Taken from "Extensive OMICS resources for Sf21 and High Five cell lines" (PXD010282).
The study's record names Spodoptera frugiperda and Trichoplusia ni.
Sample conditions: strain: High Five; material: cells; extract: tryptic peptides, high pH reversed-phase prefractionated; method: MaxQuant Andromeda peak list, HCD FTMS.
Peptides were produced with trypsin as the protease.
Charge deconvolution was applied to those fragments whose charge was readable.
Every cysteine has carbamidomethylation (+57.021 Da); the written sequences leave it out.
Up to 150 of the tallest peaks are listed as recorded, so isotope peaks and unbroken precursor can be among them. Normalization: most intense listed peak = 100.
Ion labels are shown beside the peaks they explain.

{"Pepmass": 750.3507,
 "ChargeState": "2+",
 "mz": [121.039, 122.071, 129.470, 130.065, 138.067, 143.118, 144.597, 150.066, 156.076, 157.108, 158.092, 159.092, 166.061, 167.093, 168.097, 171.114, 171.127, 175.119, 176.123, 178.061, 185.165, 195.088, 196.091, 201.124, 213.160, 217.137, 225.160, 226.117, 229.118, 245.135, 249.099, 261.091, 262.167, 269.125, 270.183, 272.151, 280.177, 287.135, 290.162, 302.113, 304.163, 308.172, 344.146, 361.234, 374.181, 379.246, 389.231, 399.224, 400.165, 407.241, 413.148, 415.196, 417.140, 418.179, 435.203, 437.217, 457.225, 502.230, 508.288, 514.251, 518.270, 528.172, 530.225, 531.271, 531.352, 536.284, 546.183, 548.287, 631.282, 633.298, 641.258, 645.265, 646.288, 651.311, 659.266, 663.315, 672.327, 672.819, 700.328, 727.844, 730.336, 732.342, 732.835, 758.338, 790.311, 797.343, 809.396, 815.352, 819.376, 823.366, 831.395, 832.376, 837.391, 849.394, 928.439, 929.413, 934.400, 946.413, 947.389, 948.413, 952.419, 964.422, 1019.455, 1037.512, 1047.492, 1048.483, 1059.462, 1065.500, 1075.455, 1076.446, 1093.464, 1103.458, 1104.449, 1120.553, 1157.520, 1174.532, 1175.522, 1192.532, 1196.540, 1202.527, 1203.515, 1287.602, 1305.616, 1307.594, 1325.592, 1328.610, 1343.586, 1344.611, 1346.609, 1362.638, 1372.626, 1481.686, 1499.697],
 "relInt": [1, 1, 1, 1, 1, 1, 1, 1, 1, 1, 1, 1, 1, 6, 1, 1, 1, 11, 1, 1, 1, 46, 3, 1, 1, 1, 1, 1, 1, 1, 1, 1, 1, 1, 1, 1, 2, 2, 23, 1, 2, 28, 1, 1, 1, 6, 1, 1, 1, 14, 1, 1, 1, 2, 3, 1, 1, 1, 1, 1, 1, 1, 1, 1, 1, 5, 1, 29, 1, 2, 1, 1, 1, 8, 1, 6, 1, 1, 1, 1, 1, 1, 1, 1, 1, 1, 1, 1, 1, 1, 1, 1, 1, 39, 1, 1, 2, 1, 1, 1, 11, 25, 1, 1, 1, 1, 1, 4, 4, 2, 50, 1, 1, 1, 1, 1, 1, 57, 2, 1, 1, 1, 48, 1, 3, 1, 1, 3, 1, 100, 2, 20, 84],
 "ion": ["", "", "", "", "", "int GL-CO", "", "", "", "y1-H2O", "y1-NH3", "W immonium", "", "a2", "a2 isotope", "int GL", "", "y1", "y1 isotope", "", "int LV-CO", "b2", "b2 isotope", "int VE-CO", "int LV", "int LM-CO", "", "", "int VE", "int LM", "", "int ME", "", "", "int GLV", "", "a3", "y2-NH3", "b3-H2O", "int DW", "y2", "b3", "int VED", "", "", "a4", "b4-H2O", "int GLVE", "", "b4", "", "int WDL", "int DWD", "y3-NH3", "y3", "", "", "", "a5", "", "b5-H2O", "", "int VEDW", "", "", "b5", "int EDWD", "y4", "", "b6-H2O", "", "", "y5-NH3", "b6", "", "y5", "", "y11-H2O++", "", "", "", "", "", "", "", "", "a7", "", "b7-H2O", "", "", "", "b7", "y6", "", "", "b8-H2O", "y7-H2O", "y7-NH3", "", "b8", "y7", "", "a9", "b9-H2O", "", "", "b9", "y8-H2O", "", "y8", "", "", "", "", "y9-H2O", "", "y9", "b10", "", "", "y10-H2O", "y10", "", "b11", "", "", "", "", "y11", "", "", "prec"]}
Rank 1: HGLVEDWDLMER, probability 99%
Mods: none | Chemical formula: C65H98N18O21S | Calculated monoisotopic mass: 1498.6875 Da | Matched intensity: 92% | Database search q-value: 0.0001 | Order taken from the database: none